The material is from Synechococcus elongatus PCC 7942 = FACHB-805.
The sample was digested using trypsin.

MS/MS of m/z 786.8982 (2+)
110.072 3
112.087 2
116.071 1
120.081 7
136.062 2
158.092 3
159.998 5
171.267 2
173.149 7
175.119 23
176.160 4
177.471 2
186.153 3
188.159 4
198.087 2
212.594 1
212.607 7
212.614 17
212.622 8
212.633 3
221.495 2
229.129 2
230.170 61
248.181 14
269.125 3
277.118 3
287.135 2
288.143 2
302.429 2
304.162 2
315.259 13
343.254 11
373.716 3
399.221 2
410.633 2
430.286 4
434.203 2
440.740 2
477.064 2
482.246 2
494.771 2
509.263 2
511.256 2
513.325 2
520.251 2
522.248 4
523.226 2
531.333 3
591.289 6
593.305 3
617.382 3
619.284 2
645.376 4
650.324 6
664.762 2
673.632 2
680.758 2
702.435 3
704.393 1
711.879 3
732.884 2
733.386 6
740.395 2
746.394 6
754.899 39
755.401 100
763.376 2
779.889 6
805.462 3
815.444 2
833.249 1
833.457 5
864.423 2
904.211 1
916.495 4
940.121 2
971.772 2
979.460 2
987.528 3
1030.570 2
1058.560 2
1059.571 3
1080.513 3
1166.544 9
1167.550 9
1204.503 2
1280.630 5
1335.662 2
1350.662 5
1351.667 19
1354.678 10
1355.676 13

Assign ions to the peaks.
175.119,y1+ +R
304.162,y2+ +E
593.305,y5+ +AAF
343.254,b1+ +(tmt)-L
430.286,b2+ +S
531.333,b3+ +T
645.376,b4+ +N
833.457,b6+ +TS
158.092,y1-NH3+
287.135,y2-NH3+
434.203,y3-NH3+
763.376,y7-CH4SO+
864.423,y8-CH4SO+
1166.544,y11-CH4SO+
513.325,b3-H2O+
815.444,b6-H2O+
916.495,b7-CH4SO+
987.528,b8-CH4SO+
315.259,a1+
617.382,a4+
805.462,a6+
754.899,p-CH4SO++
112.087,imm R-NH3
120.081,imm F
230.170,cleaved tag
1167.550,y11-CH4SO+ M+1

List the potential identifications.
#1 (tmt)-LSTNTSM(ox)AAFER (very high)

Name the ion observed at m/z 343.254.
At m/z 343.254: b1+, corresponding to the first residue (L), charge 1+.

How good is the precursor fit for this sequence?
We calculate m/z 786.8981, so the error is +0.1 ppm.

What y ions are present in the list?
y1, y2 and y5.

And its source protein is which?
Membrane-associated 30 kD protein-like (Synpcc7942_0794, Q31Q43), residues 159 to 170.